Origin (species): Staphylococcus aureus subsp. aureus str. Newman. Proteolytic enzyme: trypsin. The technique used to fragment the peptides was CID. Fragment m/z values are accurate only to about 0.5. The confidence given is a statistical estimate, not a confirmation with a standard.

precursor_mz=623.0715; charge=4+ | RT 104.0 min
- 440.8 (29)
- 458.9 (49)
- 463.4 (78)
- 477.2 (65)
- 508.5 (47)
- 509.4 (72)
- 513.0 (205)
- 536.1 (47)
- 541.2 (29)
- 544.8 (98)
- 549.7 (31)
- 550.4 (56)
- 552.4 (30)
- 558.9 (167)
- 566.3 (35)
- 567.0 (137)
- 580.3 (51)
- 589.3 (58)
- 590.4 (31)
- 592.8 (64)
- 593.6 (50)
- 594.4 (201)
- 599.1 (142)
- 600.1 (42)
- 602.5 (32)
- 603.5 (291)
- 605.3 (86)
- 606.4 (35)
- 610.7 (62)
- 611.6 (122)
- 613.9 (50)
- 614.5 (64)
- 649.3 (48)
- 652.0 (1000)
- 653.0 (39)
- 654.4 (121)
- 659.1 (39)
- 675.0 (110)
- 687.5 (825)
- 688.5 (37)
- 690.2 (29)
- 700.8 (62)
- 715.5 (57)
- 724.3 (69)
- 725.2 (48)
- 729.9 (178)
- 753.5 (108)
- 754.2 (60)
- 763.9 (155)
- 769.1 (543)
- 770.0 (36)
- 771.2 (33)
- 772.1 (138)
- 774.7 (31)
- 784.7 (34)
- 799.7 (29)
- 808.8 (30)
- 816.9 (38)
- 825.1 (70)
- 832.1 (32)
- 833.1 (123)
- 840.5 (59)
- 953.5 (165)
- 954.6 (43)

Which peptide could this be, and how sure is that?
AEER[+10.0083]NDDLYAGIDLINNK[+8.0142]LER[+10.0083]
Certainty: confident

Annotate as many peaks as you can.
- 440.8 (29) [unassigned]
- 458.9 (49) [unassigned]
- 463.4 (78) [unassigned]
- 477.2 (65) [unassigned]
- 508.5 (47) [unassigned]
- 509.4 (72) [unassigned]
- 513.0 (205) [y13+++]
- 536.1 (47) [unassigned]
- 541.2 (29) [unassigned]
- 544.8 (98) [unassigned]
- 549.7 (31) [unassigned]
- 550.4 (56) [unassigned]
- 552.4 (30) [unassigned]
- 558.9 (167) [b9++]
- 566.3 (35) [unassigned]
- 567.0 (137) [y9++]
- 580.3 (51) [unassigned]
- 589.3 (58) [unassigned]
- 590.4 (31) [unassigned]
- 592.8 (64) [unassigned]
- 593.6 (50) [unassigned]
- 594.4 (201) [b10++]
- 599.1 (142) [unassigned]
- 600.1 (42) [unassigned]
- 602.5 (32) [unassigned]
- 603.5 (291) [unassigned]
- 605.3 (86) [unassigned]
- 606.4 (35) [unassigned]
- 610.7 (62) [unassigned]
- 611.6 (122) [unassigned]
- 613.9 (50) [unassigned]
- 614.5 (64) [unassigned]
- 649.3 (48) [unassigned]
- 652.0 (1000) [y11++]
- 653.0 (39) [unassigned]
- 654.4 (121) [unassigned]
- 659.1 (39) [unassigned]
- 675.0 (110) [unassigned]
- 687.5 (825) [y12++]
- 688.5 (37) [unassigned]
- 690.2 (29) [unassigned]
- 700.8 (62) [unassigned]
- 715.5 (57) [unassigned]
- 724.3 (69) [unassigned]
- 725.2 (48) [unassigned]
- 729.9 (178) [unassigned]
- 753.5 (108) [unassigned]
- 754.2 (60) [unassigned]
- 763.9 (155) [y19+++]
- 769.1 (543) [y13++]
- 770.0 (36) [unassigned]
- 771.2 (33) [unassigned]
- 772.1 (138) [unassigned]
- 774.7 (31) [unassigned]
- 784.7 (34) [unassigned]
- 799.7 (29) [unassigned]
- 808.8 (30) [unassigned]
- 816.9 (38) [unassigned]
- 825.1 (70) [unassigned]
- 832.1 (32) [unassigned]
- 833.1 (123) [unassigned]
- 840.5 (59) [unassigned]
- 953.5 (165) [b8]
- 954.6 (43) [b8 isotope]

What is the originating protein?
Ribosome hibernation promotion factor (hpf, Q99VM3), residues 67 to 87.

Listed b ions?
b8, b9 and b10.

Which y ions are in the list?
y9, y11, y12, y13 and y19.

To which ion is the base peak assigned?
m/z: 652.0 | Ion: y11++ | Description: the last 11 residues (GIDLINNKLER), charge 2+